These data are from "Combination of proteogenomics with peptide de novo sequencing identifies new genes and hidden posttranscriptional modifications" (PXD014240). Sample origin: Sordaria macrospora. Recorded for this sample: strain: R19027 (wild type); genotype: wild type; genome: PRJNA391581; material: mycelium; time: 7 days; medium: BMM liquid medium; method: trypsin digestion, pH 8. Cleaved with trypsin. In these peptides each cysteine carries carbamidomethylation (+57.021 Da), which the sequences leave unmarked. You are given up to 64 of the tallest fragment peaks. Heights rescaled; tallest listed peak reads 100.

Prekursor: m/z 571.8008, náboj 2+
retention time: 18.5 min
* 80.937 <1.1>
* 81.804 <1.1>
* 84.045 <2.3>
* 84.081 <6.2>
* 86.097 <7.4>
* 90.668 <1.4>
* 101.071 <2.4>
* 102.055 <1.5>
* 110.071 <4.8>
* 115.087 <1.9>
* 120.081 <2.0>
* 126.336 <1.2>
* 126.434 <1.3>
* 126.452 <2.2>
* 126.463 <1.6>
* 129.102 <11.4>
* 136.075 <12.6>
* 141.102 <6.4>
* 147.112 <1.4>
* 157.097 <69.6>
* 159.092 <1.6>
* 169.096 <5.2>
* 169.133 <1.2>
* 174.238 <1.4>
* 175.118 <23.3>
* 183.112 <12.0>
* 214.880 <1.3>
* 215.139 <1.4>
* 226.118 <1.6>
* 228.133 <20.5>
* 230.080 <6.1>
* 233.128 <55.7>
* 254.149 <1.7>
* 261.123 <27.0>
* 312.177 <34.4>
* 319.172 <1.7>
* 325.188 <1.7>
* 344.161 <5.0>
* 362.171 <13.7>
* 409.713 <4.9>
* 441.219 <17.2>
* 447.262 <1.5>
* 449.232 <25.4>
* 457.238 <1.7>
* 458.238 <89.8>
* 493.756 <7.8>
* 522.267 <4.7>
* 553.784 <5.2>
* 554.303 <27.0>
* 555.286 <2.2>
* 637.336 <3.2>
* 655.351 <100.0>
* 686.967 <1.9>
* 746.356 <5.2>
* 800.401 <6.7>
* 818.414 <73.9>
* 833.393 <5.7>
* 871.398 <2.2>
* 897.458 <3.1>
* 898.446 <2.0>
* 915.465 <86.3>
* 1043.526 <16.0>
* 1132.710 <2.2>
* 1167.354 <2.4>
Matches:
* VGAPYTLEHR (0.99)
PTMs: none | Formula: C51H79N15O15 | Theoretical neutral mass: 1141.5880 Da | Explained intensity: 91% | Bond coverage: 9 of 9 | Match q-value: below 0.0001 | Precursor neutral mass: 1141.587 Da | Order not shown by the fragments: none
Interpreted peaks:
m/z 655.35: y_5
m/z 458.24: y_7^2
m/z 915.47: y_7
m/z 818.41: y_6
m/z 157.10: b_2
m/z 233.13: internal PY-CO
m/z 312.18: y_2
m/z 261.12: internal PY
m/z 554.30: y_4
m/z 449.23: y_7-H2O^2
m/z 175.12: y_1
m/z 228.13: b_3
m/z 441.22: y_3
m/z 1043.53: y_9
m/z 362.17: internal PYT
m/z 136.08: imm Y
m/z 129.10: a_2
m/z 493.76: y_8^2
m/z 86.10: imm L/I
m/z 800.40: y_6-H2O
m/z 141.10: internal AP-CO
m/z 169.10: internal AP
m/z 344.16: internal PYT-H2O
m/z 409.71: y_6^2
m/z 110.07: imm H
m/z 522.27: y_9^2
m/z 637.34: y_5-H2O
m/z 897.46: y_7-H2O
m/z 84.05: imm E-H2O
m/z 898.45: y_7-NH3
m/z 319.17: y_5-H2O^2
m/z 325.19: b_4
m/z 226.12: internal GAP
m/z 102.06: imm E
m/z 215.14: internal TL